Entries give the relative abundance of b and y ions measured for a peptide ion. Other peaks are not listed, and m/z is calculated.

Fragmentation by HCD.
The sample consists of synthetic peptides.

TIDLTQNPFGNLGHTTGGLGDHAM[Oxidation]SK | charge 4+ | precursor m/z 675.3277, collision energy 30
147.113 6 y1
215.139 37 b2
330.166 55 b3
381.166 3 y7 2+
381.180 3 y3
443.250 4 b4
452.217 7 y4
544.298 3 b5
589.276 13 y5
595.777 4 y12 2+
638.304 48 y19 3+
664.307 3 y13 2+
676.318 11 y20 3+
692.817 9 y14 2+
749.359 8 y15 2+
752.687 8 y22 3+
761.325 8 y7
786.399 3 b7
806.381 8 y16 2+
828.724 3 y24 3+
834.892 31 y17 2+
908.426 16 y18 2+
956.952 100 y19 2+
988.452 8 y10
1013.974 36 y20 2+
1078.003 3 y21 2+
1089.499 7 y11
1128.527 6 y22 2+
1190.547 10 y12

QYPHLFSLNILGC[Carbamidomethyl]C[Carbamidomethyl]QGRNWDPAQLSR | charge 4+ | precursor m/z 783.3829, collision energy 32
175.119 6 y1
262.151 2 y2
292.129 3 b2
336.195 7 y6 2+
375.235 2 y3
437.216 1 b7 2+
493.758 2 b8 2+
503.294 4 y4
526.241 1 b4
550.780 15 b9 2+
574.331 3 y5
607.322 5 b10 2+
621.821 1 y10 2+
639.325 3 b5
650.331 5 y11 2+
671.383 94 y6
714.361 3 y12 2+
786.393 9 b6
786.410 9 y7
794.376 9 y13 2+
873.425 5 b7
874.391 14 y14 2+
902.902 100 y15 2+
959.444 53 y16 2+
972.490 4 y8
986.509 7 b8
1015.986 8 y17 2+
1073.007 7 y18 2+
1086.533 2 y9
1100.552 20 b9
1213.636 6 b10
1246.600 1 y21 2+

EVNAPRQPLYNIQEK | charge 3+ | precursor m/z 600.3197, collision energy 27
147.113 3 y1
229.118 8 b2
259.153 1 y4 2+
276.155 4 y2
316.174 1 y5 2+
343.161 4 b3
397.706 2 y6 2+
398.209 2 b7 2+
404.214 5 y3
414.198 2 b4
446.735 1 b8 2+
502.774 7 y8 2+
503.277 3 b9 2+
511.251 1 b5
517.298 5 y4
566.803 1 y9 2+
584.809 1 b10 2+
631.341 14 y5
641.831 1 b11 2+
644.854 3 y10 2+
667.352 1 b6
693.380 100 y11 2+
728.899 23 y12 2+
785.920 81 y13 2+
794.404 35 y6
795.411 13 b7
835.455 2 y14 2+
907.488 3 y7
1004.541 5 y8
1005.548 3 b9
1132.600 1 y9
1168.611 1 b10

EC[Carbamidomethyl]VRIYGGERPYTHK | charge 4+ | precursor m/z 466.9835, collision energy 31
147.113 20 y1
284.172 8 y2
290.081 4 b2
329.838 1 y8 3+
348.846 1 y9 3+
385.219 3 y3
401.222 2 y6 2+
403.200 2 y10 3+
465.743 2 y7 2+
492.928 41 y12 3+
494.254 11 y8 2+
522.765 100 y9 2+
525.951 30 y13 3+
545.250 3 b4
548.283 1 y4
579.295 13 y14 3+
604.296 35 y10 2+
645.336 6 y5
658.334 1 b5
660.838 6 y11 2+
791.378 2 b13 2+
801.437 1 y6
821.397 2 b6
1044.522 1 y9

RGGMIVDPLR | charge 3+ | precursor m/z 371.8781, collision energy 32
136.079 3 b3 2+
175.119 44 y1
193.132 10 y3 2+
271.151 10 b3
288.203 9 y2
385.256 100 y3
402.192 51 b4
470.258 2 b9 2+
500.283 22 y4
515.276 47 b5
599.351 9 y5

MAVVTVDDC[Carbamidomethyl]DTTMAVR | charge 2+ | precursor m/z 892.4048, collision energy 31
175.119 28 y1
203.085 69 b2
302.153 100 b3
345.224 4 y3
401.222 8 b4
476.265 6 y4
502.269 7 b5
577.313 6 y5
678.360 26 y6
953.418 29 y8
1068.445 28 y9
1183.472 94 y10
1282.540 46 y11
1383.588 78 y12
1482.656 21 y13